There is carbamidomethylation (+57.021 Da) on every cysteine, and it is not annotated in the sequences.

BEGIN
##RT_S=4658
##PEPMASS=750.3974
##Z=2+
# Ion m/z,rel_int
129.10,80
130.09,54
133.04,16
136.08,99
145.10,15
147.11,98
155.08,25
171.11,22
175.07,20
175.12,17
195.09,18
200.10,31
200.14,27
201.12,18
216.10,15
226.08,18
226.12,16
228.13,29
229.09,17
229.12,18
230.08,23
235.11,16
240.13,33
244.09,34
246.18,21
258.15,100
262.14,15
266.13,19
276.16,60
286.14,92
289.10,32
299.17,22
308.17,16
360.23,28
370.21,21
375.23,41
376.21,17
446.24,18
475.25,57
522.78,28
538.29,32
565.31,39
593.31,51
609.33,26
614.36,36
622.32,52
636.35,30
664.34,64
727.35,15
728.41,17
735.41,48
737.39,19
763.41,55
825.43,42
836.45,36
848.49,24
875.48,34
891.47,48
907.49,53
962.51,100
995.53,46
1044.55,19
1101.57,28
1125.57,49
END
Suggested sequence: LGDLGHAVQAYVEK
Match probability: 99%
Molecular formula: C67H106N18O21; Intensity explained: 68%; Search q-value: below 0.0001; Protein: Methionine aminopeptidase (map, D5RBQ2); Position in protein: 148-161; Protein's organism: Fusobacterium nucleatum; Residues the ladder does not order: L1-G2
Fragment matches: 147.11 [y1], 276.16 [y2], 375.23 [y3], 538.29 [y4], 609.33 [y5], 737.39 [y6], 836.45 [y7], 907.49 [y8], 1044.55 [y9], 522.78 [y9++], 1101.57 [y10], 171.11 [b2], 286.14 [b3], 593.31 [b6], 664.34 [b7], 763.41 [b8], 891.47 [b9], 446.24 [b9++], 962.51 [b10], 1125.57 [b11], 129.10 [y1-H2O], 130.09 [y1-NH3], 258.15 [a3], 565.31 [a6], 636.35 [a7], 195.09 [int GH], 200.10 [int QA], 200.14 [int VQ-CO], 201.12 [int DL-CO], 228.13 [int VQ], 229.12 [int DL], 235.11 [int AY], 266.13 [int GHA], 299.17 [int AVQ], 308.17 [int LGH], 370.21 [int AVQA], 136.08 [imm(Y)]

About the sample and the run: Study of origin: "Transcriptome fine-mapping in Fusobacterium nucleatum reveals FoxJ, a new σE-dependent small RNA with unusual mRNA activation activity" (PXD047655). Species: Fusobacterium nucleatum subsp. nucleatum ATCC 23726. Digest: trypsin. MS2 spectra: HCD, acquired on Orbitrap Fusion.